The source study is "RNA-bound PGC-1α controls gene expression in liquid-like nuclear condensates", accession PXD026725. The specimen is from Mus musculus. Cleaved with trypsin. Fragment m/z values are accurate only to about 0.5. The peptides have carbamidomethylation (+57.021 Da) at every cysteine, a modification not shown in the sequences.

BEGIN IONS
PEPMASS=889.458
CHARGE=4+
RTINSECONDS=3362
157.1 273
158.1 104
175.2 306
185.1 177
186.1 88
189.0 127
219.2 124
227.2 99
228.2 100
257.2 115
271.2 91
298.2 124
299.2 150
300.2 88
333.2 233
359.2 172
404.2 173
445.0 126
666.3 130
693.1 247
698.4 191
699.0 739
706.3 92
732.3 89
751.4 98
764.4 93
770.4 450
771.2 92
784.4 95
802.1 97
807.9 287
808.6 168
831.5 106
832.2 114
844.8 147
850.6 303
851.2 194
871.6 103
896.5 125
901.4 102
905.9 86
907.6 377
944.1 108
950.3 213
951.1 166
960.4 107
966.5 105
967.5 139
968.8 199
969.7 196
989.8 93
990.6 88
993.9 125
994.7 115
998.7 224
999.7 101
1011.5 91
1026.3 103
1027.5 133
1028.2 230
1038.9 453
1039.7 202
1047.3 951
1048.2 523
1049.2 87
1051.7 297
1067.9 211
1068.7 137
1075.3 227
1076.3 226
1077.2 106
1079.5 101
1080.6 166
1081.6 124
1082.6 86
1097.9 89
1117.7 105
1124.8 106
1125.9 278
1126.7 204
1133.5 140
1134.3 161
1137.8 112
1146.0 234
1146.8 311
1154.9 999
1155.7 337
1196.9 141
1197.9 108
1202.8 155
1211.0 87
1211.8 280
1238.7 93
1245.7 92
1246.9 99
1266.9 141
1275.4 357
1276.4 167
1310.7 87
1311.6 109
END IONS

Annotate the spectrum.
1154.9 → y(22)^2+
1047.3 → y(19)^2+
770.4 → y(22)^3+
907.6 → y(27)^3+
1275.4 → y(25)^2+
175.2 → y(1)
850.6 → y(25)^3+
333.2 → b(3)
998.7 → y(18)^2+
950.3 → y(17)^2+ or y(28)^3+
404.2 → b(4)
445.0 → y(7)^2+
1246.9 → y(24)^2+
1097.9 → y(20)^2+

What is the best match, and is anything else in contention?
FGQAATMEGIGAIGGTPPAFNRPAPGAEFAPNKRR - 99%

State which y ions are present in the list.
y1, y7, y18, y19, y20, y22, y24, y25 and y27.

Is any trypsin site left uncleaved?
Total missed: 2 (after K33 and R34).

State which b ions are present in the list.
b3 and b4.

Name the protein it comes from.
Non-POU domain-containing octamer-binding protein (Nono, Q99K48), residues 437 to 471.